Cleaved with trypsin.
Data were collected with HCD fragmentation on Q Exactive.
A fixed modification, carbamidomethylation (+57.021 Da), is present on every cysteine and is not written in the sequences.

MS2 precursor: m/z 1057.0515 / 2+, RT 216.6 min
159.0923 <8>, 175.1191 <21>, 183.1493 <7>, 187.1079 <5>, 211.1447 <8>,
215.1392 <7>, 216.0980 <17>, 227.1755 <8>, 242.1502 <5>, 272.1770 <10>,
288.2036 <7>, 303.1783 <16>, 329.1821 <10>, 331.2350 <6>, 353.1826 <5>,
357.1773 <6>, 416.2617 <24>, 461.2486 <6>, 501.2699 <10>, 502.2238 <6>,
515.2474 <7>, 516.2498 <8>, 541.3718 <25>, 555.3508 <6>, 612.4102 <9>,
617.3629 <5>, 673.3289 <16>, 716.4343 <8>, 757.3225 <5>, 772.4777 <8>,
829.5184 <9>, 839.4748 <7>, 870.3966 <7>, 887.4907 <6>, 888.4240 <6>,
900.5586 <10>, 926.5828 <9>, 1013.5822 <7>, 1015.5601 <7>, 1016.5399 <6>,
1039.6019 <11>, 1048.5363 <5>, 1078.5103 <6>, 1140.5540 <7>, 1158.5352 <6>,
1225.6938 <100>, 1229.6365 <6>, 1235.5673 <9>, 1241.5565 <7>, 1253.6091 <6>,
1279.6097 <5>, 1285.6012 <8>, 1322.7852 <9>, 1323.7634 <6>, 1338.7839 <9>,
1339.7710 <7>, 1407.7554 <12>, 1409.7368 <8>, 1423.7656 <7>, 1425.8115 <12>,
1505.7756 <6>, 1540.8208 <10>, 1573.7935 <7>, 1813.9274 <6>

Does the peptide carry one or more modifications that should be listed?
No, nothing to report.

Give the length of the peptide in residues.
The peptide is 20 residues long.

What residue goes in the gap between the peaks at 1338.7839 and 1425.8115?
The difference is 87.0276, which corresponds to serine (S), residue mass 87.0320.

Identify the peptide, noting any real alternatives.
WLDSADSLPLQDTAALIGAR
Chance of being right: 99%

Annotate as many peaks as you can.
175.1191: y_1; 303.1783: y_3; 416.2617: y_4; 772.4777: y_8; 887.4907: y_9; 1015.5601: y_10; 1225.6938: y_12; 1338.7839: y_13; 1425.8115: y_14; 1540.8208: y_15; 1813.9274: y_18; 502.2238: b_4; 888.4240: b_8; 757.3225: b_7-H2O; 870.3966: b_8-H2O; 272.1770: a_2; 1048.5363: p-NH3++; 183.1493: int LP-CO; 211.1447: int LP; 227.1755: int LI; 242.1502: int LQ; 357.1773: int LQD; 159.0923: imm. W

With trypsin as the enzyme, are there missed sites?
No.

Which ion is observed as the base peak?
The peak at m/z 1225.6938 is the ion y_12, which here means the last 12 residues (PLQDTAALIGAR), charge 1+.

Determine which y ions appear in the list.
y1, y3, y4, y8, y9, y10, y12, y13, y14, y15 and y18.

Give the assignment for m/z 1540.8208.
Ion: y_15. m/z: 1540.8208. Corresponds to the last 15 residues (DSLPLQDTAALIGAR), charge 1+.